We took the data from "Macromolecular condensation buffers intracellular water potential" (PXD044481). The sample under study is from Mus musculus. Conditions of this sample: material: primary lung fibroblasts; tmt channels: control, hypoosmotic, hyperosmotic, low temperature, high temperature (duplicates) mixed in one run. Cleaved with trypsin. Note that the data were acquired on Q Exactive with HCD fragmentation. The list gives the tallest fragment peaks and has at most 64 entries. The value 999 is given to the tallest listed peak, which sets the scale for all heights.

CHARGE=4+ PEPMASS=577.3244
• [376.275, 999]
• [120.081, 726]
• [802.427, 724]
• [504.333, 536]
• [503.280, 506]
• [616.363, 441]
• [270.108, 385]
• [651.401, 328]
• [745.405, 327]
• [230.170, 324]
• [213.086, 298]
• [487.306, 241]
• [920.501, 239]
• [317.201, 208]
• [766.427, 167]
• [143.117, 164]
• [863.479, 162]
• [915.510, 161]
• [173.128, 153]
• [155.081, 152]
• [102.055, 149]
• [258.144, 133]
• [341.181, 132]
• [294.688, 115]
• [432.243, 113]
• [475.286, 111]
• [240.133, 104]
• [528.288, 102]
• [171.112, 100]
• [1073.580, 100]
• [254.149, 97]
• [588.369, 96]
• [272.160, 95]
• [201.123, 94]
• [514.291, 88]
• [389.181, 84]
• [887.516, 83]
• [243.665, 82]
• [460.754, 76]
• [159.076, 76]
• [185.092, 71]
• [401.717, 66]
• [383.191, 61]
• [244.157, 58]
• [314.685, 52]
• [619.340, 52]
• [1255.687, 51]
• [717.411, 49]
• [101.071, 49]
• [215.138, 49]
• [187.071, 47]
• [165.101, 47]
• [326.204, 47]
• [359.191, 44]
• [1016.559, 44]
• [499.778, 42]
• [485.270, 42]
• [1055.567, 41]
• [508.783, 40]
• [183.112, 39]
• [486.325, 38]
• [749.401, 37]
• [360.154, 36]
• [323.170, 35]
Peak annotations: 376.28 -> y1; 504.33 -> y2; 651.40 -> y3; 326.20 -> y3^2+; 766.43 -> y4; 863.48 -> y5; 432.24 -> y5^2+; 920.50 -> y6; 460.75 -> y6^2+; 317.20 -> b1; 503.28 -> b2; 616.36 -> b3; 745.41 -> b4; 802.43 -> b5; 915.51 -> b6; 1016.56 -> b7; 1073.58 -> b8; 486.33 -> y2-H2O; 487.31 -> y2-NH3; 244.16 -> y2-NH3^2+; 749.40 -> y4-NH3; 508.78 -> y7-NH3^2+; 485.27 -> b2-H2O; 1055.57 -> b8-H2O; 1255.69 -> b10-H2O; 475.29 -> a2; 588.37 -> a3; 717.41 -> a4; 887.52 -> a6; 143.12 -> int(GL-CO); 155.08 -> int(GP); 159.08 -> int(TG); 171.11 -> int(GL); 173.13 -> int(LS-CO); 183.11 -> int(LS-H2O); 185.09 -> int(PD-CO); 187.07 -> int(EG); 201.12 -> int(LS); 213.09 -> int(PD); 215.14 -> int(LT); 240.13 -> int(GLS-H2O); 254.15 -> int(GLT-H2O); 258.14 -> int(GLS); 270.11 -> int(GPD); 272.16 -> int(GLT); 359.19 -> int(TGLS); 360.15 -> int(PDF); 383.19 -> int(IGPD); 101.07 -> imm(Q); 102.06 -> imm(E); 120.08 -> imm(F); 230.17 -> intact tag
Putative peptide: [TMT6plex]-SWIEGLTGLSIGPDFQK[TMT6plex], probability 0.99
Modified residues: a TMT 6/10/11-plex tag on the N-terminus and a TMT 6/10/11-plex tag on K17
Chemical formula: C101[13C]8H170N22[15N]2O30
Calculated mass: 2305.2724 Da
Precursor error: -1.7 ppm
Bonds covered: 14 of 16
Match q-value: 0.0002
Protein match: Calponin-2 (Cnn2, Q08093)
Organism: Mus musculus
Measured neutral mass: 2305.268 Da
Order taken from the database: L9-I11